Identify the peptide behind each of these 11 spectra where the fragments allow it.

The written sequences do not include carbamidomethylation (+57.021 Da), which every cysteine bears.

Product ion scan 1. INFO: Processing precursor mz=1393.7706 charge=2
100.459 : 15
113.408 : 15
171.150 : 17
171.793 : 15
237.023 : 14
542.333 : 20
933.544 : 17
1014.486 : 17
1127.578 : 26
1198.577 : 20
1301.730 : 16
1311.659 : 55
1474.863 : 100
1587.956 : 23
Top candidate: PSPGLVM(ox)ESGQVLPAFLLCSTLLVIK selected as M+1 [about even]
Labelled peaks: int(PAFLL) (542.333), y8 (933.544), b12 (1198.577), b13 (1311.659), y13 (1474.863), y14 (1587.956)

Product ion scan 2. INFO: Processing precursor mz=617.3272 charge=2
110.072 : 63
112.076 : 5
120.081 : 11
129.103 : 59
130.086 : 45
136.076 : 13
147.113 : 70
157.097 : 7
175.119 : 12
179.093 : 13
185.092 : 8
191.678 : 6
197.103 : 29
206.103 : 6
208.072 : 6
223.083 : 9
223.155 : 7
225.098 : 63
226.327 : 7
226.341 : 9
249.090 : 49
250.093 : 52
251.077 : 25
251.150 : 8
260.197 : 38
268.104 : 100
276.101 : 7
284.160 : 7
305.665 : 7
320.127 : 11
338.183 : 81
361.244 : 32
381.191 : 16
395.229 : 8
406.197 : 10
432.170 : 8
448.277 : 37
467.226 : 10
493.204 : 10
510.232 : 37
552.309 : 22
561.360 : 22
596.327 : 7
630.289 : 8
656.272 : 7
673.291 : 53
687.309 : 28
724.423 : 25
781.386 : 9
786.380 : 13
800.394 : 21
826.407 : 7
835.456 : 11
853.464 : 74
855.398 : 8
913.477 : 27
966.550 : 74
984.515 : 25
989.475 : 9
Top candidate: (carb)-SHLEYLSTLK [highly likely]
Bond coverage: 9 of 9
Taxon: Mus musculus
Labelled peaks: H immonium (110.072), y1-H2O (129.103), y1-NH3 (130.086), Y immonium (136.076), y1 (147.113), int(HL-CO) (223.155), b2-H2O (250.093), int(HL) (251.150), y2 (260.197), b2 (268.104), y3 (361.244), b3 (381.191), int(LEY) (406.197), y4 (448.277), b4 (510.232), y9²⁺ (552.309), y5 (561.360), b5 (673.291), y6 (724.423), b6 (786.380), y7-H2O (835.456), y7 (853.464), b7-H2O (855.398), y8 (966.550)

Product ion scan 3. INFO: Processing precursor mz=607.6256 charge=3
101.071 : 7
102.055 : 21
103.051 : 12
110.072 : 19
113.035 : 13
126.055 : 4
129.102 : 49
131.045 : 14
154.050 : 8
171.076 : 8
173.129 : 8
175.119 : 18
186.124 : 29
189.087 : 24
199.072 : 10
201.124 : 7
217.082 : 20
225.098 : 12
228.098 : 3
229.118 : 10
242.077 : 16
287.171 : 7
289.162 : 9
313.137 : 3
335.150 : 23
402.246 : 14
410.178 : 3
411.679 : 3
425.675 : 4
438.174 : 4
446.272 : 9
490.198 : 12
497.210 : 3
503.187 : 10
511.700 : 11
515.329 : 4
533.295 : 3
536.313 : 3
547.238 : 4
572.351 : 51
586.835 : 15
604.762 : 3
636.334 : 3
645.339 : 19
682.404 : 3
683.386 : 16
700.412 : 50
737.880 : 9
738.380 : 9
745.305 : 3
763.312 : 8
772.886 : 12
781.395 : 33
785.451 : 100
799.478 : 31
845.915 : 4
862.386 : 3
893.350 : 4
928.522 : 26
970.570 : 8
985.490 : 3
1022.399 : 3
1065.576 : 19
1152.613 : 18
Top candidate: (carb)-SESGQHSHEVQGLLNR [highly likely]
Bond coverage: 14 of 15
Taxon: Mus musculus
Labelled peaks: Q immonium (101.071), E immonium (102.055), a1 (103.051), H immonium (110.072), b1 (131.045), y1 (175.119), int(ES-CO) (189.087), int(ES-H2O) (199.072), int(EV-CO) (201.124), int(ES) (217.082), int(HS) (225.098), int(EV) (229.118), b2-H2O (242.077), y2 (289.162), y3 (402.246), int(SGQH) (410.178), b8-H2O²⁺ (438.174), b9-NH3²⁺ (503.187), b9²⁺ (511.700), y4 (515.329), y9²⁺ (533.295), y5 (572.351), y11-H2O²⁺ (636.334), y11²⁺ (645.339), y6-NH3 (683.386), y6 (700.412), y13²⁺ (737.880), y13²⁺+i (738.380), y14-NH3²⁺ (772.886), y14²⁺ (781.395), y7 (799.478), y15²⁺ (845.915), b8 (893.350), y8 (928.522), b9 (1022.399), y9 (1065.576), y10 (1152.613)

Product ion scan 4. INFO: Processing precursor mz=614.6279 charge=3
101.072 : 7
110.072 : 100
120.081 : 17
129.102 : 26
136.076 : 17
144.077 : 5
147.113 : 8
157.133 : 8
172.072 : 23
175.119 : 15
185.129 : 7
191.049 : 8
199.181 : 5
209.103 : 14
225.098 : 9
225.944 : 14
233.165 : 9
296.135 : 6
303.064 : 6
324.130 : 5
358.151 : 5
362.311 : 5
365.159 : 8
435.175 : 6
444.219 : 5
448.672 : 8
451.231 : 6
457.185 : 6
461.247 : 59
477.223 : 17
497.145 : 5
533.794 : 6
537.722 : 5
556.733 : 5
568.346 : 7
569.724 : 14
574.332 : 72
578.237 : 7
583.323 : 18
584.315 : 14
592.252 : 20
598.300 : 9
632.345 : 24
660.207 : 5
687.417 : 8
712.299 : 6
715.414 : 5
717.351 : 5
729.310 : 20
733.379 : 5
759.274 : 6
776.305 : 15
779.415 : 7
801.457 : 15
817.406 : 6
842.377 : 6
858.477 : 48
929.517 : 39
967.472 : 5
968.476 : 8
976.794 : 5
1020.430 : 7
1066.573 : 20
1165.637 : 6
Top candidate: (carb)-M(ox)EGHYVHAGNILGTQR [highly likely]
Bond coverage: 11 of 15
Taxon: Mus musculus
Labelled peaks: Q immonium (101.072), H immonium (110.072), Y immonium (136.076), int(GN-CO) (144.077), int(GN) (172.072), y1 (175.119), b1 (191.049), int(HA) (209.103), int(EGH) (324.130), int(GHY) (358.151), y4-NH3 (444.219), b7²⁺ (457.185), y4 (461.247), y10²⁺ (533.794), b10-NH3²⁺ (569.724), y5 (574.332), b10²⁺ (578.237), y11²⁺ (583.323), y6 (687.417), y13²⁺ (733.379), b6 (776.305), y7 (801.457), y15-H2O²⁺ (817.406), y8 (858.477), y9 (929.517), y10 (1066.573), y11 (1165.637)

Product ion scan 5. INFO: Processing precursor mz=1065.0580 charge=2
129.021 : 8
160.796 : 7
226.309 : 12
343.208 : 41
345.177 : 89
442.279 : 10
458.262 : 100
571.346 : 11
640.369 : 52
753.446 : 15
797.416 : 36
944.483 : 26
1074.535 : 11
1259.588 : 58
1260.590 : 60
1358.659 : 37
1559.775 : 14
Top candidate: (carb)-TSLILSLVGEEFPEEVPAR [highly likely]
Bond coverage: 9 of 18
Taxon: Mus musculus
Labelled peaks: y3 (343.208), b3 (345.177), y4 (442.279), b4 (458.262), b5 (571.346), b6-H2O (640.369), b7-H2O (753.446), y7 (797.416), y8 (944.483), y11 (1259.588), y11+i (1260.590), y12 (1358.659)

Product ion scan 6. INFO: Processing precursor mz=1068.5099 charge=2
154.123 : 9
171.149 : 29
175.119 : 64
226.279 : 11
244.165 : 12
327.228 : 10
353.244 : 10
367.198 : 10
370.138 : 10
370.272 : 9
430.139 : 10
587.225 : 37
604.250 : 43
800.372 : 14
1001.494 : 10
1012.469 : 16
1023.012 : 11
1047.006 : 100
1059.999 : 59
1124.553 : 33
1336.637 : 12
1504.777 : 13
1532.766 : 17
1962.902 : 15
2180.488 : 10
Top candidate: (carb)-YYLNVCRPLNPVPGCDR [less likely]
Labelled peaks: y1 (175.119), b2 (370.138), int(PGCD) (430.139), y5-NH3 (587.225), y5 (604.250), y7 (800.372), b7 (1012.469), precursor-NH3²⁺ (1059.999), y10 (1124.553), b10 (1336.637), a12 (1504.777), b12 (1532.766)

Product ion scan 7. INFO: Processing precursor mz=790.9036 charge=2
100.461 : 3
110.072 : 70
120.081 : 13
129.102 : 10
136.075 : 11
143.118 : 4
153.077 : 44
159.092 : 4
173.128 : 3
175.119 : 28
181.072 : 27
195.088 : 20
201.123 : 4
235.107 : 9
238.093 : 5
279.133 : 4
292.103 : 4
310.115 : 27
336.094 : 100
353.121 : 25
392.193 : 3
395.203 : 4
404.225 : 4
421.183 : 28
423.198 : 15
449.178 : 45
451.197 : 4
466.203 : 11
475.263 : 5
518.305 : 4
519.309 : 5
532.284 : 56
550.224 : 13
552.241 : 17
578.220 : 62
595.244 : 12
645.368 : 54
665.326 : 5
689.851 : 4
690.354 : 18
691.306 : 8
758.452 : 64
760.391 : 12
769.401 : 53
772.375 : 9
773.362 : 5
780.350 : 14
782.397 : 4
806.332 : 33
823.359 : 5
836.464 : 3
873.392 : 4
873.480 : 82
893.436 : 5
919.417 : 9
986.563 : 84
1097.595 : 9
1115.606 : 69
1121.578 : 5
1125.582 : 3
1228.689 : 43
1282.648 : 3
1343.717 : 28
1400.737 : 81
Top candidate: (carb)-HGDLELDILGAQTR [highly likely]
Bond coverage: 12 of 13
Taxon: Mus musculus
Labelled peaks: H immonium (110.072), a1 (153.077), y1 (175.119), b1 (181.072), b2 (238.093), b3 (353.121), y3 (404.225), b4 (466.203), y4 (475.263), y5 (532.284), b5 (595.244), y6 (645.368), y7 (758.452), precursor-NH3²⁺ (782.397), b7 (823.359), y8 (873.480), y9 (986.563), y10-H2O (1097.595), y10 (1115.606), y11 (1228.689), y12 (1343.717), y13 (1400.737)

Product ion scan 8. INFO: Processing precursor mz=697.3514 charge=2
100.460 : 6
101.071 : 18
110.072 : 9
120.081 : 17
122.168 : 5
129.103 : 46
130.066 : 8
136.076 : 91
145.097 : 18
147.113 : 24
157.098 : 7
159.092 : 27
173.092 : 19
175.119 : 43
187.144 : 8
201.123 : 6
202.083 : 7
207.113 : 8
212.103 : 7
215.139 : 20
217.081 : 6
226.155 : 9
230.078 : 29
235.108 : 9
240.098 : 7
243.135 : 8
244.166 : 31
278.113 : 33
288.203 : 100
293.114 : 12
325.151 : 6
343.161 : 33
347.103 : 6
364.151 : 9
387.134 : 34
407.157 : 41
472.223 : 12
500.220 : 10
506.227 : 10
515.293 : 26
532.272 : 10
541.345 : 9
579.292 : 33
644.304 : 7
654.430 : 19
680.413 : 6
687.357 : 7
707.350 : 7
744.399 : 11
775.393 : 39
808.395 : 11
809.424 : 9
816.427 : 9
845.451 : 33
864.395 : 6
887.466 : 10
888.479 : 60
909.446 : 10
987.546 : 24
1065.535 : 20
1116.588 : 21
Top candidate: (carb)-AYEVLKDEDLR [more likely than not]
Labelled peaks: Y immonium (136.076), y1 (175.119), b2 (278.113), y2 (288.203), b3 (407.157), b4 (506.227), y4 (532.272), y6 (775.393), y7 (888.479), y8 (987.546), y9 (1116.588)

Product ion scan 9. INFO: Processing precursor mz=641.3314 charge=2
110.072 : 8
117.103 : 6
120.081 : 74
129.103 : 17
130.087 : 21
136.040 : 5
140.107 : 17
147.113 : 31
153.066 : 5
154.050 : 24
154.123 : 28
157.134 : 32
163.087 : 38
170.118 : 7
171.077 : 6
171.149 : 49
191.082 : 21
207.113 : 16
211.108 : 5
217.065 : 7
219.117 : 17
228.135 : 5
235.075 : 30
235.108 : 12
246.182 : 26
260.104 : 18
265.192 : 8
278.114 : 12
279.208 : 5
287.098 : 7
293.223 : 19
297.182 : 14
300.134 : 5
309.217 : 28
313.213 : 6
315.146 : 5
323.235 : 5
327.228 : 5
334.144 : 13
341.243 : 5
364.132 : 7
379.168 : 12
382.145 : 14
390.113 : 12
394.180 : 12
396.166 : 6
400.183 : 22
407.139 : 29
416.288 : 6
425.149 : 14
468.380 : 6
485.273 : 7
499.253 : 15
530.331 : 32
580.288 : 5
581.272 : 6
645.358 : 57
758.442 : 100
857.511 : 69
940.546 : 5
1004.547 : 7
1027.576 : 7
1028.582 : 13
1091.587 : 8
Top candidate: (carb)-FSM(ox)VIDNGIVK [highly likely]
Bond coverage: 9 of 10
Taxon: Mus musculus
Labelled peaks: F immonium (120.081), y1-H2O (129.103), y1-NH3 (130.087), y1 (147.113), a1 (163.087), b1 (191.082), int(SM(ox)-H2O) (217.065), int(SM(ox)) (235.075), y2 (246.182), b2-H2O (260.104), b2 (278.114), int(DNG) (287.098), int(SM(ox)V) (334.144), int(IDNG) (400.183), b3-H2O (407.139), y4 (416.288), b3 (425.149), y5 (530.331), y6 (645.358), y7 (758.442), y8 (857.511), y9-CH4SO (940.546), y9 (1004.547), y10-CH4SO (1027.576), y10 (1091.587)

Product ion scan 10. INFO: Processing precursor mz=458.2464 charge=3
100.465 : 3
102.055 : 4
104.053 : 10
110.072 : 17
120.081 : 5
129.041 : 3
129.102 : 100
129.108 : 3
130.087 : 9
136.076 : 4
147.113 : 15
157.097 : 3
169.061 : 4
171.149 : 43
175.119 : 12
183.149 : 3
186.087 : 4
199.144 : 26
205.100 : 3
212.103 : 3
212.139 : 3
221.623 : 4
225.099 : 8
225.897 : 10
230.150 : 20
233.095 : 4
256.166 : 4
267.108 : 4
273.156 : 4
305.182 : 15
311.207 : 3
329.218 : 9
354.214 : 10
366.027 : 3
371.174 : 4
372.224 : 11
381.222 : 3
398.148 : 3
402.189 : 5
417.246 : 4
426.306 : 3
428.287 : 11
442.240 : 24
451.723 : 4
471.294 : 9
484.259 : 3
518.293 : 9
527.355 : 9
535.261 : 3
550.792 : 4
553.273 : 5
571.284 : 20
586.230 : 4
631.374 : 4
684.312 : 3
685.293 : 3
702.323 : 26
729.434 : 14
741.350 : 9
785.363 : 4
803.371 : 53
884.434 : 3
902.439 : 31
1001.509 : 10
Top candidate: (carb)-TKVVVTMEHSAK [highly likely]
Bond coverage: 9 of 11
Taxon: Mus musculus
Labelled peaks: E immonium (102.055), M immonium (104.053), H immonium (110.072), y1-H2O (129.102), y1-NH3 (130.087), y1 (147.113), int(VV-CO) (171.149), int(VV) (199.144), int(TM-CO) (205.100), y4²⁺ (221.623), int(HS) (225.099), int(TM) (233.095), int(EH) (267.108), b2 (273.156), y3 (305.182), b3-H2O (354.214), b3 (372.224), int(MEH) (398.148), y7²⁺ (402.189), int(KVVV) (426.306), y4 (442.240), y8²⁺ (451.723), b4 (471.294), y10²⁺ (550.792), y5-H2O (553.273), y5 (571.284), y6-H2O (684.312), y6-NH3 (685.293), y6 (702.323), y7-H2O (785.363), y7 (803.371), y8-H2O (884.434), y8 (902.439), y9 (1001.509)

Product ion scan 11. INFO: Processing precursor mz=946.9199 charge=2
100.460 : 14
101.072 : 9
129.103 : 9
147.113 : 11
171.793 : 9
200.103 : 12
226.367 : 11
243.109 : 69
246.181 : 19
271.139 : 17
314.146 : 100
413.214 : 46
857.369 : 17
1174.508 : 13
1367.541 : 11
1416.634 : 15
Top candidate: (carb)-AQAVLEEDHYGM(ox)EDVK [about even]
Labelled peaks: Q immonium (101.072), y1-H2O (129.103), y1 (147.113), int(QA) (200.103), b2 (243.109), y2 (246.181), b3 (314.146), b4 (413.214), y7 (857.369), y10-CH4SO (1174.508), y11 (1367.541), y12-CH4SO (1416.634)

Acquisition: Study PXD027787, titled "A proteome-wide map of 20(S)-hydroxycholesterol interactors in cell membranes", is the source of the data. The sample under study is from Mus musculus. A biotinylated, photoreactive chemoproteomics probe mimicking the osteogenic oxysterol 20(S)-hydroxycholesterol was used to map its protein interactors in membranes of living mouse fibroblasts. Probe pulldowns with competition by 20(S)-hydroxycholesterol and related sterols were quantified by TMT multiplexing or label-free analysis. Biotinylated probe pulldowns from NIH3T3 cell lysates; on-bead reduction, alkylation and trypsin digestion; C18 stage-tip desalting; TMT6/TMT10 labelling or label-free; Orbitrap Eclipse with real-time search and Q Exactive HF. Experimental condition: strain: NIH3T3; material: cell lysate; extract: biotinylated 20(S)-hydroxycholesterol probe pulldown. Proteins were cut into peptides with trypsin. Tandem mass spectra were obtained by HCD.